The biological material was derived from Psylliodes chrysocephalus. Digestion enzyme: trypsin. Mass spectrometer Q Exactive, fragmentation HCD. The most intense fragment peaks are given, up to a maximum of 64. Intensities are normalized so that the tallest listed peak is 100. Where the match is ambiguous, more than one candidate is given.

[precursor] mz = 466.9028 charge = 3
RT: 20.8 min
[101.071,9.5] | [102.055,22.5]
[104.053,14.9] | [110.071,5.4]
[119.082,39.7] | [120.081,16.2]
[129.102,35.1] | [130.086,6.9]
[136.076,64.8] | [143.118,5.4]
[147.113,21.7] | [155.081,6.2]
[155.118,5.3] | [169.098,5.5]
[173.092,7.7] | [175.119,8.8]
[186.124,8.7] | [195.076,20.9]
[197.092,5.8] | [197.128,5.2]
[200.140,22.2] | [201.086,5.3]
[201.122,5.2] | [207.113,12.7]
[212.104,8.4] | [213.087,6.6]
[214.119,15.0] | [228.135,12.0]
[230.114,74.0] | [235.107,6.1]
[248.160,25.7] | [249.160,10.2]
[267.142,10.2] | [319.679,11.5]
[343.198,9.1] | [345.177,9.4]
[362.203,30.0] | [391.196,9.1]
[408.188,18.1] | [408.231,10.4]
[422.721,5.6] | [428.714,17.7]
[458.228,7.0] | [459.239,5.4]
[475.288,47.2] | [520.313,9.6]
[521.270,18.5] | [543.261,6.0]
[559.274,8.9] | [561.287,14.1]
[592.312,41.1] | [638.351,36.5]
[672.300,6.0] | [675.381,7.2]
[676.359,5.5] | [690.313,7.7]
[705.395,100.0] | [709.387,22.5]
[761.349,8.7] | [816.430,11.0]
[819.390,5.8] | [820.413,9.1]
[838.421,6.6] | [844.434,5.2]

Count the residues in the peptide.
Its length is 12 residues.

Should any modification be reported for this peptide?
No.

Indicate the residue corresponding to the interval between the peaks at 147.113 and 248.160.
Gap: 101.047 | Match: threonine (T) | Residue mass: 101.048

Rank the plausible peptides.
{"MKETAEAYLNTK": 0.99}

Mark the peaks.
mz,ion
147.11,y1 +K
248.16,y2 +T
362.20,y3 +N
475.29,y4 +L
638.35,y5 +Y
319.68,y5^2+
709.39,y6 +A
690.31,b6
761.35,b7 +A
129.10,y1-H2O
130.09,y1-NH3
345.18,y3-NH3
173.09,y3-NH3^2+
820.41,y7-H2O
543.26,b5-H2O
672.30,b6-H2O
391.20,internal YLN
102.06,imm(E)
104.05,imm(M)
136.08,imm(Y)
Likely interfering peptide: TQLAIC[Carbamidomethyl]TK, charge 2, m/z 467.76; its peaks: b2 230.11, b3 343.20, y3 408.19, y5 592.31, y6 705.40